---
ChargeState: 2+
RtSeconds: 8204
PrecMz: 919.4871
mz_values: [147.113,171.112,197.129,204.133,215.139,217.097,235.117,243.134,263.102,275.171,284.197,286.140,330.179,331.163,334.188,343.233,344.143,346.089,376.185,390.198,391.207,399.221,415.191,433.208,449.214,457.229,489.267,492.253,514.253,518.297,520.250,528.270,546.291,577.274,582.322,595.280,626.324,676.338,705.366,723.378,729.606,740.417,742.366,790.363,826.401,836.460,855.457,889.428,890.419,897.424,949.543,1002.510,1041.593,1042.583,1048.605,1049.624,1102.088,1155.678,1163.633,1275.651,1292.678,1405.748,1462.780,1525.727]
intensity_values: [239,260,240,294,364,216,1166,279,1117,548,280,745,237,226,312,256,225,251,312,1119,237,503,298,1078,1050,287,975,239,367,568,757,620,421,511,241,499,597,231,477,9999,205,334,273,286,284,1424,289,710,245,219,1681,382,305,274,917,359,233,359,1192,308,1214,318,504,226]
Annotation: 147.113 y1 +K, 204.133 y2 +G, 275.171 y3 +A, 390.198 y4 +D, 489.267 y5 +V, 626.324 y6 +H, 723.378 y7 +P, 836.460 y8 +I, 949.543 y9 +L, 1048.605 y10 +V, 1163.633 y11 +D, 582.322 y11++, 1292.678 y12 +E, 1405.748 y13 +L, 1462.780 y14 +G, 263.102 b2 +FD, 376.185 b3 +L, 433.208 b4 +G, 546.291 b5 +L, 790.363 b7 +ED, 889.428 b8 +V, 1002.510 b9 +L, 705.366 y7-H2O, 1275.651 y12-NH3, 415.191 b4-H2O, 518.297 a5, 171.112 int(LG), 215.139 int(LE-CO), 235.117 int(PH), 243.134 int(LE), 284.197 int(LGL), 286.140 int(DLG), 334.188 int(PHV), 344.143 int(EDV), 399.221 int(DLGL), 449.214 int(PHVD), 457.229 int(LEDV), 520.250 int(PHVDA), 577.274 int(PHVDAG)
Likeliest peptide: FDLGLEDVLIPHVDAGK
Confidence: 0.99
Alternative assignments: nothing close
Modifications: none | Formula: C84H132N20O26 | Theoretical neutral mass: 1836.9622 Da | Mass error: -1.4 ppm | Share of listed intensity explained: 82% | Cleavages seen: 15 of 16 | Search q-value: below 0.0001 | Organism: Homo sapiens

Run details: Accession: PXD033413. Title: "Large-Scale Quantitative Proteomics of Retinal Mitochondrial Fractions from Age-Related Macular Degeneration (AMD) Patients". The biological source of the sample is Homo sapiens. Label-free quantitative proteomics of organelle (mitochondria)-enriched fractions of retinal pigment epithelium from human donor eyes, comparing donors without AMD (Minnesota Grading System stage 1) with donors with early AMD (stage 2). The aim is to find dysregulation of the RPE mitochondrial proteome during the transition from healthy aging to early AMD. Conditions of this sample: material: retinal pigment epithelium, organelle-enriched fraction; clinical group: early AMD (Minnesota Grading System stage 2). The sample was digested using trypsin. Spectrometer: Orbitrap Fusion Lumos.